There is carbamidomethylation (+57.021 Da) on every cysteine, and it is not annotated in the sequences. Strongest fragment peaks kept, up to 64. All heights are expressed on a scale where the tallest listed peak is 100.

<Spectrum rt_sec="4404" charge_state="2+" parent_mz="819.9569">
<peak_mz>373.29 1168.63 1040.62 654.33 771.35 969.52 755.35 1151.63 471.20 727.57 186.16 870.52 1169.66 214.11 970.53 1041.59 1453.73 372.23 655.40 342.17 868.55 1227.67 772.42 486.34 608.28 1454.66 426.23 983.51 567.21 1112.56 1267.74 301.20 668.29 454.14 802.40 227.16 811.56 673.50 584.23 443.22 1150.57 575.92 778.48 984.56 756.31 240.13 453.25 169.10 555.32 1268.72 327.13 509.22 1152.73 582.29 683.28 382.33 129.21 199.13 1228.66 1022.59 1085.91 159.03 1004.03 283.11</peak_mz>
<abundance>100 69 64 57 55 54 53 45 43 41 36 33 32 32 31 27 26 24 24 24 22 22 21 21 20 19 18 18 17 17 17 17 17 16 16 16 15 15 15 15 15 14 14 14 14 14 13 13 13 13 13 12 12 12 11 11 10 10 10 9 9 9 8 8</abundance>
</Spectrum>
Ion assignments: y3 +PEK = 373.29 | y4 +L = 486.34 | y6 +PA = 654.33 | y7 +T = 755.35 | y8 +I = 868.55 | y9 +T = 969.52 | y10 +A = 1040.62 | y11 +Q = 1168.63 | y12 +V = 1267.74 | b2 +AS = 159.03 | b4 +VN = 372.23 | b5 +V = 471.20 | b8 +QAT = 771.35 | y10-H2O = 1022.59 | y11-NH3 = 1151.63 | y11-H2O^2 = 575.92 | b3-H2O = 240.13 | b5-H2O = 453.25 | b5-NH3 = 454.14 | b6-NH3 = 582.29 | a5 = 443.22 | y6 isotope = 655.40 | y7 isotope = 756.31 | b8 isotope = 772.42 | y9 isotope = 970.53 | y10 isotope = 1041.59 | y11-NH3 isotope = 1152.73 | y11 isotope = 1169.66 | y12 isotope = 1268.72
Matches: {"ASVNVQATITPALPEK": "99%"}
Molecular formula: C72H123N19O24; Precursor error: +0.3 ppm; Share of listed intensity explained: 60%; Backbone bonds with an ion: 10 of 15; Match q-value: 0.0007; Cleavage: one end was not made by the enzyme; Order not fixed by the main ion series: A1-S2, V3-N4, P11-A12, P14-K16

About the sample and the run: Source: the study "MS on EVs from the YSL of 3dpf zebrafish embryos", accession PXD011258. Organism: Danio rerio. Sample details: material: extracellular vesicles. Digestion was done with trypsin. Instrument: LTQ Orbitrap (fragmentation by HCD). MS2 resolution: low (0.5 m/z tolerance).